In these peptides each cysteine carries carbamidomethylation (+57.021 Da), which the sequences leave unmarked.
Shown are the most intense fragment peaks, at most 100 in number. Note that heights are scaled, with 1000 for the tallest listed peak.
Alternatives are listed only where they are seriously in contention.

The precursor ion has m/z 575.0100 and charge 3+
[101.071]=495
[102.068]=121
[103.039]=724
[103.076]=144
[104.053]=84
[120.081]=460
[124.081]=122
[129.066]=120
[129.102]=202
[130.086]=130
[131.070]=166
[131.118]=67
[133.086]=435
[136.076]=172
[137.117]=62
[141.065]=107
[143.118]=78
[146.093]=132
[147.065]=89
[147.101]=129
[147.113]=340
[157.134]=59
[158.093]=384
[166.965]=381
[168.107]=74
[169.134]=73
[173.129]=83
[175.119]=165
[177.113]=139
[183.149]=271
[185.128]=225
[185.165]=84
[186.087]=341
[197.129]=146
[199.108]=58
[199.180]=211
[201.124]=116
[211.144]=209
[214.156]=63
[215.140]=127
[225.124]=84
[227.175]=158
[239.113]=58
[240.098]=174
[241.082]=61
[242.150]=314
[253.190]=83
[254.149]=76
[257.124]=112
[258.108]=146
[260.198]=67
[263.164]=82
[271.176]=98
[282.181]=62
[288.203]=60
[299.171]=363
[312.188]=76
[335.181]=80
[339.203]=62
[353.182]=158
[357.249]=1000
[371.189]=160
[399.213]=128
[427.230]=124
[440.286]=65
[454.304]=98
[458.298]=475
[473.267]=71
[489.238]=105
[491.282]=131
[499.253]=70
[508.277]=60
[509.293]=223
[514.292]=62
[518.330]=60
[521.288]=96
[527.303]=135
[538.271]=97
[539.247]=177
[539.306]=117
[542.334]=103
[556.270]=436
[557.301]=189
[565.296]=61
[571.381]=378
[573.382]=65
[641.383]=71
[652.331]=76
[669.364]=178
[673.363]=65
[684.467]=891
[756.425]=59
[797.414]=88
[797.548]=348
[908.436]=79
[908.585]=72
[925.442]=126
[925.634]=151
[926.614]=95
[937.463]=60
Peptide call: NALQELQQIIITPIK with an M+1 precursor
Confidence: fairly confident
Also possible: n/a
Formula: C78H136N20O23
Calculated mass: 1721.0087 Da
Bonds covered: 12 of 14
Protein match: Protein Smaug homolog 2 (SAMD4B, Q5PRF9)
Taxon: Homo sapiens
Measured neutral mass: 1722.008 Da (M+1 peak)
Residues the ladder does not order: N1-A2, L6-Q7
Interpreted peaks:
147.113 y1+
260.198 y2+
357.249 y3+
458.298 y4+
571.381 y5+
684.467 y6+
797.548 y7+
186.087 b2+
299.171 b3+
427.230 b4+
556.270 b5+
797.414 b7+
129.102 y1-H2O+
130.086 y1-NH3+
440.286 y4-H2O+
908.585 y8-NH3+
454.304 y8-H2O++
518.330 y9-H2O++
539.247 b5-NH3+
652.331 b6-NH3+
158.093 a2+
271.176 a3+
499.253 internal-QELQ
101.071 immonium Q

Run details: Sampled organism(s): Homo sapiens. Experimental condition: material: prostate tissue, FFPE radical prostatectomy; method: Super-SILAC spike-in standard, Q Exactive; extract: whole cell protein extract, FASP digest, SAX fractionation. Digestion of the proteins employed trypsin. MS2 fragmentation method: HCD.